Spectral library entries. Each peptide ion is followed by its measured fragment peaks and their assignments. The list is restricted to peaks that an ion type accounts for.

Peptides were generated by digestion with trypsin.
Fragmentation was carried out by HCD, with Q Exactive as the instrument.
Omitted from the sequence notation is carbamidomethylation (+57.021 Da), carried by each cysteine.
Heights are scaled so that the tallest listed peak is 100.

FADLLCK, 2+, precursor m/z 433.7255
84.0809: 7% = immonium K-17
86.0966: 42% = immonium L/I
120.0806: 100% = immonium F
129.1018: 7% = y1-18
130.0858: 5% = y1-17
147.1125: 7% = y1
191.1177: 22% = a2
201.1224: 4% = int DL-28
219.1113: 7% = b2
229.1176: 4% = int DL
300.1552: 3% = int ADL
307.1423: 28% = y2
334.1393: 5% = b3
342.2033: 3% = int DLL
420.2265: 8% = y3
533.3105: 6% = y4
648.3323: 11% = y5
719.3714: 9% = y6
Confidence in the match: 0.99